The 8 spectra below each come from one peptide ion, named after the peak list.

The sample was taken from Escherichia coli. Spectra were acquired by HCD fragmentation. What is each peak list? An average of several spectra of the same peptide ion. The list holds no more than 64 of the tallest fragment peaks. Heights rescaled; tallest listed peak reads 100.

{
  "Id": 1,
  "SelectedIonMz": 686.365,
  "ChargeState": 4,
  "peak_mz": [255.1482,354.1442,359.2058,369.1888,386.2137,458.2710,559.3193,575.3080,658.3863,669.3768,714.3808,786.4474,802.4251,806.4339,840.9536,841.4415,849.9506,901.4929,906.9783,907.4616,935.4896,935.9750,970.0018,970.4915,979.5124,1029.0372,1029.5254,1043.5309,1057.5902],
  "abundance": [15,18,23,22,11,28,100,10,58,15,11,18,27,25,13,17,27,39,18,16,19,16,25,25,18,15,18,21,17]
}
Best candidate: QGNTRFSPGQRVVLASNGSQVTVSPR (prob. 90%)
Assignments: y2-NH3 255.1482, y3 359.2058, y4 458.2710, y5 559.3193, y6 658.3863, b13^2+ 714.3808, y7 786.4474, b15^2+ 806.4339, b16-H2O^2+ 840.9536, b16-NH3^2+ 841.4415, b16^2+ 849.9506, b17^2+ 906.9783, b18^2+ 935.4896, b19-H2O^2+ 970.0018, b19-NH3^2+ 970.4915

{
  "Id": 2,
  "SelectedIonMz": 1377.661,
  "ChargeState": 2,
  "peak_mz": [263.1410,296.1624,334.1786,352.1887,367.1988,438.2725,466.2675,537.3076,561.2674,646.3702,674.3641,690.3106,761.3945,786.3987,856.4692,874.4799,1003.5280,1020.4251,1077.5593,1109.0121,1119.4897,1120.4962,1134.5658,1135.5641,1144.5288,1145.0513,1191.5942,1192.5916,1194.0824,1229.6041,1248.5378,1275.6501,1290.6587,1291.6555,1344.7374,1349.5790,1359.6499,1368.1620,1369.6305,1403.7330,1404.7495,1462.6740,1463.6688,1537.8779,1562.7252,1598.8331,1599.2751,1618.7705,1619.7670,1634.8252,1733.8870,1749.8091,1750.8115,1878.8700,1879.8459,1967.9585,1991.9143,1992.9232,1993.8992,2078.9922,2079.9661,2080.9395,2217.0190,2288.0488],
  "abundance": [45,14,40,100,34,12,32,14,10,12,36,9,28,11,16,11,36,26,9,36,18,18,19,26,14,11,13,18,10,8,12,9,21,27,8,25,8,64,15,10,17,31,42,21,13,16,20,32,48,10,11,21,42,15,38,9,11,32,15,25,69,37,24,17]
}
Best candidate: Q[-17.0265]LAAVAHSLEM[+15.9949]GVLTEVSN[+0.9840]EEELER (prob. 90%)
Assignments: b3 296.1624, b4 367.1988, a5 438.2725, b5 466.2675, b6 537.3076, a7 646.3702, b7 674.3641, b8 761.3945, b9-H2O 856.4692, b9 874.4799, b10 1003.5280, y20^2+ 1145.0513, y17 1993.8992, b20 2079.9661, y18 2080.9395

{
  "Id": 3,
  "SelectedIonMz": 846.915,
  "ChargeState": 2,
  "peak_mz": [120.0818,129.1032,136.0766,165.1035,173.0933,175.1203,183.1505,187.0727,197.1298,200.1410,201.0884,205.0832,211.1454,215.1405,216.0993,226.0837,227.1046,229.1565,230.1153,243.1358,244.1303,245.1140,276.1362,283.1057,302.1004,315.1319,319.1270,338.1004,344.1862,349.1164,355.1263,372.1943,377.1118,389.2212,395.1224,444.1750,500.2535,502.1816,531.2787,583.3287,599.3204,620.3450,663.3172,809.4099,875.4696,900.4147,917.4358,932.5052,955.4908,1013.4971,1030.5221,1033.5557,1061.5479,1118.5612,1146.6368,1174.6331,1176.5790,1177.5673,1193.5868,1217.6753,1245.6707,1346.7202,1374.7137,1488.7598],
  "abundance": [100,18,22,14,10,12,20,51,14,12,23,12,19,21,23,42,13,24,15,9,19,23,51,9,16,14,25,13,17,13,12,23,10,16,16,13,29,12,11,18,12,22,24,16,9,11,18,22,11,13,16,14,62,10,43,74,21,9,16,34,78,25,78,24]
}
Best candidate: Q[-17.0265]IFQYLRELAENEG (prob. 99%)
Assignments: imm F 120.0818, imm Y 136.0766, internal-AE-CO 173.0933, y2-H2O 187.0727, a2 197.1298, internal-AE 201.0884, y2 205.0832, internal-EL-CO 215.1405, internal-EL 243.1358, internal-FQ 276.1362, y3-NH3 302.1004, internal-AEN 315.1319, y3 319.1270, b3 372.1943, internal-IFQ 389.2212, internal-AENE 444.1750, b4 500.2535, y5-NH3 502.1816, b8^2+ 531.2787, b5 663.3172, b13^2+ 809.4099, y8-NH3 900.4147, y8 917.4358, b7 932.5052, y9-NH3 1013.4971, y9 1030.5221, a8 1033.5557, b8 1061.5479, a9 1146.6368, b9 1174.6331, y10 1193.5868, a10 1217.6753, b10 1245.6707, a11 1346.7202, b11 1374.7137, b12 1488.7598

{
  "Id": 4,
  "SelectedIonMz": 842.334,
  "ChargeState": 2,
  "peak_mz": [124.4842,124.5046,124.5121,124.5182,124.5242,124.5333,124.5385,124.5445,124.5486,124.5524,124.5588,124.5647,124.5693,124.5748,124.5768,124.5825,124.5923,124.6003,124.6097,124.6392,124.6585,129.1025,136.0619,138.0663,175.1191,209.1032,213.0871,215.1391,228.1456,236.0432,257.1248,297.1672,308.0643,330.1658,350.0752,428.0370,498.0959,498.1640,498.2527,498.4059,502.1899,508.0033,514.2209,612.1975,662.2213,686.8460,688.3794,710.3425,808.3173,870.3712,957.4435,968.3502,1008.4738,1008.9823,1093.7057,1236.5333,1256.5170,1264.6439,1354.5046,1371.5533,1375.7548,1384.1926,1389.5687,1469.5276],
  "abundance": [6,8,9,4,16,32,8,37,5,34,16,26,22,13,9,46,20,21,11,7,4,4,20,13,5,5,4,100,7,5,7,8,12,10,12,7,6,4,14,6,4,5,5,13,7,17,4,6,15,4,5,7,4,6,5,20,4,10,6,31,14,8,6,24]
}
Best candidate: RAS[+79.9663]GC[+57.0215]PVC[+57.0215]GGSNADPV (prob. 90%)
Assignments: y2 215.1391, b2 228.1456, b3-H3PO4 297.1672, y3 330.1658, b5-H3PO4 514.2209, b5 612.1975, b7-H3PO4 710.3425, b7 808.3173, b8-H3PO4 870.3712, b8 968.3502, b13-H3PO4 1256.5170, b13 1354.5046, b14-H3PO4 1371.5533, b14 1469.5276

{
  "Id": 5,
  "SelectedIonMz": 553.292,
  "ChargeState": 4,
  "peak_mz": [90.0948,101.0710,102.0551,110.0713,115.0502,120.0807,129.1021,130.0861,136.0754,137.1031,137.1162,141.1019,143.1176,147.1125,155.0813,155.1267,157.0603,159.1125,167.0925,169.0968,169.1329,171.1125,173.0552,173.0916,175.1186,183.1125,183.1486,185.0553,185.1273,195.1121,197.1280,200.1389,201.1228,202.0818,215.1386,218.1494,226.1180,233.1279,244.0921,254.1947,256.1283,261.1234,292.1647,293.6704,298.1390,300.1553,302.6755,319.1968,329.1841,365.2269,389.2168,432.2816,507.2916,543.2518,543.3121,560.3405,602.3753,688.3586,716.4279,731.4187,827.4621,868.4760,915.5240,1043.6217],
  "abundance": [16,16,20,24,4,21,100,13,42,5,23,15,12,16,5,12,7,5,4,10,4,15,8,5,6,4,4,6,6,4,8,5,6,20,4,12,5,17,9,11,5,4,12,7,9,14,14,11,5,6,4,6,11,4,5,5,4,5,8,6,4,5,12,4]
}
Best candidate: PYKGSVEN[+0.9840]GAYKAQGVQLTAK (prob. 99%)
Assignments: imm Q 101.0710, imm E 102.0551, y1-H2O 129.1021, y1-NH3 130.0861, imm Y 136.0754, y1 147.1125, b3^2+ 195.1121, y2-H2O 200.1389, y2-NH3 201.1228, y2 218.1494, a2 233.1279, internal-N[+0.9840]GA 244.0921, b2 261.1234, y3 319.1968, b3 389.2168, y4 432.2816, y5-NH3 543.3121, y5 560.3405, y7 716.4279, y8-NH3 827.4621, y9 915.5240, y10 1043.6217

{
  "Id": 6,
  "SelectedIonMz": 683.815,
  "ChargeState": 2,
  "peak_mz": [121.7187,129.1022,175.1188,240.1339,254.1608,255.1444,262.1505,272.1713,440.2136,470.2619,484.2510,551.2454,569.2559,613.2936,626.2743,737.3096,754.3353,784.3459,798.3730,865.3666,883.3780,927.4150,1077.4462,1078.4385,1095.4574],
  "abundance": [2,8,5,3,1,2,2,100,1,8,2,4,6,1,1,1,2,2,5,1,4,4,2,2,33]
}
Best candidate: Q[-17.0265]AEKEGQEPDPR (prob. 99%)
Assignments: y1 175.1188, y2-H2O 254.1608, y2-NH3 255.1444, y2 272.1713, b4 440.2136, y4 484.2510, b5-H2O 551.2454, b5 569.2559, y5 613.2936, b6 626.2743, b7-NH3 737.3096, b7 754.3353, y7 798.3730, b8-H2O 865.3666, b8 883.3780, y8 927.4150, b10-H2O 1077.4462, b10-NH3 1078.4385, b10 1095.4574

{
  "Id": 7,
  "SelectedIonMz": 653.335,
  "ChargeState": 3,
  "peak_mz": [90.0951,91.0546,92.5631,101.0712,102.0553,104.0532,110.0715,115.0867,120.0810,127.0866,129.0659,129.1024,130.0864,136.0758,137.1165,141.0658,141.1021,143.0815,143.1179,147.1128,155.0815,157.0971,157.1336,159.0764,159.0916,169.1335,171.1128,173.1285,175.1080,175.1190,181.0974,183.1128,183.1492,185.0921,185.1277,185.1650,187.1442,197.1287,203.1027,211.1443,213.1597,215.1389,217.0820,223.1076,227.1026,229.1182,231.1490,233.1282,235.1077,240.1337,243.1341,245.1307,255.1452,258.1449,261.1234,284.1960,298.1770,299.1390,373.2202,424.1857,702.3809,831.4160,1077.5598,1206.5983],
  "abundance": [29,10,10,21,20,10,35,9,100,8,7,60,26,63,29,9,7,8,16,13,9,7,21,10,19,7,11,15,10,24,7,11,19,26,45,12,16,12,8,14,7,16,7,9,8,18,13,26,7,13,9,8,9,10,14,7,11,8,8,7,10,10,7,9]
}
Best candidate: PYYTVKEFVESLETPR (prob. 99%)
Assignments: imm E 102.0553, imm F 120.0810, imm Y 136.0758, y1 175.1190, a2 233.1282, y2-NH3 255.1452, b2 261.1234, y3 373.2202, b3 424.1857, y6 702.3809, y7 831.4160, y9 1077.5598, y10 1206.5983

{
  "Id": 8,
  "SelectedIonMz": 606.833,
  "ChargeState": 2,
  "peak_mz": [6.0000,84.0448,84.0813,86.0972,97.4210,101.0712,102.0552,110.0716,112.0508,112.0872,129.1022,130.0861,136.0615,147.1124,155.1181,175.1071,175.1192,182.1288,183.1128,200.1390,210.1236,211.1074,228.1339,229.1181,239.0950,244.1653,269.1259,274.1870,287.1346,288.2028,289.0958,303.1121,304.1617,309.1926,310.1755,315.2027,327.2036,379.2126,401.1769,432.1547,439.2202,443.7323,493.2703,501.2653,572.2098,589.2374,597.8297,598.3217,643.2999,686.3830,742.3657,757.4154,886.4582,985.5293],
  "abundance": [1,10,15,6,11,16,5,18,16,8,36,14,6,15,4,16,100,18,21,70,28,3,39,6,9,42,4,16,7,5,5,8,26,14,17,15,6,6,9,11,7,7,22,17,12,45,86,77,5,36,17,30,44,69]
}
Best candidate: QVVEAGKGEAPK (prob. 99%)
Assignments: imm E-H2O 84.0448, imm K-NH3 84.0813, a1 101.0712, imm E 102.0552, y1-H2O 129.1022, y1-NH3 130.0861, y1 147.1124, a2 200.1390, b2-H2O 210.1236, b2-NH3 211.1074, b2 228.1339, internal-VE 229.1181, y2 244.1653, b3-H2O 309.1926, b3-NH3 310.1755, y3 315.2027, b3 327.2036, y8^2+ 379.2126, b4-NH3 439.2202, y9^2+ 443.7323, y10^2+ 493.2703, y5 501.2653, precursor-H2O^2+ 597.8297, precursor-NH3^2+ 598.3217, y7 686.3830, y8 757.4154, y9 886.4582, y10 985.5293